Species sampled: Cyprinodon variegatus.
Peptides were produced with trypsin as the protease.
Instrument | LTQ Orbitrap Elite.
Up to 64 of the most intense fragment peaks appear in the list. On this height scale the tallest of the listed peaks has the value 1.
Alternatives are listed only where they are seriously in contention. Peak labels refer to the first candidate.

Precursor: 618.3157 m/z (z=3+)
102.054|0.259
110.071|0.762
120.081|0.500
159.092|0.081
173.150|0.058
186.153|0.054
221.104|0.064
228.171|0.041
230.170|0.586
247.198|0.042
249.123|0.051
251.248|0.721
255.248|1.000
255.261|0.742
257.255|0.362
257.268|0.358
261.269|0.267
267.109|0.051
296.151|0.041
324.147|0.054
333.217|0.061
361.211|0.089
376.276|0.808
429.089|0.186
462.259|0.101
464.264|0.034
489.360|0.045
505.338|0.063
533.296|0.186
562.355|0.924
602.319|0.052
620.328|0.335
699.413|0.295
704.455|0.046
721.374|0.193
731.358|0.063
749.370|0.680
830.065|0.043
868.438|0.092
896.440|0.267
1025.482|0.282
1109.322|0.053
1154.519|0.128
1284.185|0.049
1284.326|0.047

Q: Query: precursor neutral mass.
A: The calculation (m/z − 1.00728) × 3 returns 1851.925 Da.

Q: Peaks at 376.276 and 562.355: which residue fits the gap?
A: Peak-to-peak difference 186.079; matches tryptophan (W), residue mass 186.079.

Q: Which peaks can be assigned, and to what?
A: [(376.276, "y1 +K[TMT6plex]"), (562.355, "y2 +W"), (699.413, "y3 +H"), (361.211, "b1 +[TMT6plex]-M"), (462.259, "b2 +T"), (533.296, "b3 +A"), (620.328, "b4 +S"), (749.370, "b5 +E"), (896.440, "b6 +F"), (1025.482, "b7 +E"), (1154.519, "b8 +E"), (602.319, "b4-H2O"), (731.358, "b5-H2O"), (333.217, "a1"), (721.374, "a5"), (868.438, "a6"), (267.109, "internal EH"), (296.151, "internal HW-CO"), (324.147, "internal HW"), (102.054, "Imm-E"), (110.071, "Imm-H"), (120.081, "Imm-F"), (159.092, "Imm-W"), (230.170, "intact tag")]

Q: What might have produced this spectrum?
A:
#1 [TMT6plex]-MTASEFEEHWK[TMT6plex] (confidence 0.99)